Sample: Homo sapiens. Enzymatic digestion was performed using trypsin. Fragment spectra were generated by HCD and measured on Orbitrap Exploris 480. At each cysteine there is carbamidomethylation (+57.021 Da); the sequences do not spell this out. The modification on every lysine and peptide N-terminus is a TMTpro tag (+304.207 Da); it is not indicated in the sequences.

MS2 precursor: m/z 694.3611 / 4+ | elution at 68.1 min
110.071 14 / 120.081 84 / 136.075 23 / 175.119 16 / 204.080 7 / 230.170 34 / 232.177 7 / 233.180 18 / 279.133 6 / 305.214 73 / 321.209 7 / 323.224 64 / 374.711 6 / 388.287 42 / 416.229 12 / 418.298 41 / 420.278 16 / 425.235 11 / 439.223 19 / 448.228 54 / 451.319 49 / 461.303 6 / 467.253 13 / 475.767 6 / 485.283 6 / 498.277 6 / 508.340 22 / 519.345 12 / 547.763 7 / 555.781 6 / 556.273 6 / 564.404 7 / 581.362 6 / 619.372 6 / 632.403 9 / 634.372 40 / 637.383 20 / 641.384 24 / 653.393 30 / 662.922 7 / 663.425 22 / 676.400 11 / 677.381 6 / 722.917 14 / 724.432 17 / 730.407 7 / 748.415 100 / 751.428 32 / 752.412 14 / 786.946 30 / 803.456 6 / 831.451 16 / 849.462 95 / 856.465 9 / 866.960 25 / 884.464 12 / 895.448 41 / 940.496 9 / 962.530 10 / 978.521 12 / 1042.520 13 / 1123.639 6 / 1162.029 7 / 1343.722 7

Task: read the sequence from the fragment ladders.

Taking the precursor at m/z 694.3611 with its charge of 4+, we get a neutral mass of 2773.415 Da.

Start at 19.018 (water plus a proton) and follow the y series from the C-terminus:
y1 451.319: +432.301 = K(+304.21)
y2 508.340: +57.021 = G
y3 637.383: +129.043 = E
y4 752.412: +115.029 = D
y5 849.462: +97.050 = P
What remains between the final y ion and the whole peptide (MH+)? 1924.96 = a gap, left open

b series, read from the N-terminus, beginning at a proton (1.007):
b1 418.298: +417.291 = L/I with the terminal +304.21
b2 519.345: +101.047 = T
b3 634.372: +115.027 = D
b4 748.415: +114.043 = N
b5 895.448: +147.033 = M(+15.99)
b6 1042.520: +147.072 = F

The complement of y 849.462 lies 883.45 from b 1042.520: a gap, left open

So far the sequence reads LTDNM(ox)F<gap 883.45>PDEGK, with masses in place of the unread parts. L = Leu or Ile.

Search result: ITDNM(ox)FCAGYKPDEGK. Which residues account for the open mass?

C(cam)AGYK(tmtpro) weighs 883.455, for the gap of 883.45.
Peptide mass: 2773.424 Da (calculated).

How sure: 99%
Peak labels:
y1: 451.319
y2: 508.340
y3: 637.383
y4: 752.412
y5: 849.462
y5++: 425.235
y6++: 641.384
y7++: 722.917
y8++: 751.428
y9++: 786.946
y10++: 866.960
y11++: 940.496
b1: 418.298
b2: 519.345
b3: 634.372
b4: 748.415
b5: 895.448
b6: 1042.520
y3-H2O: 619.372
y5-H2O: 831.451
y5-H2O++: 416.229
b4-H2O: 730.407
b6-CH4SO: 978.521
int GYK: 653.393
int AGYK: 724.432
immonium F: 120.081
immonium Y: 136.075
tag ion: 305.214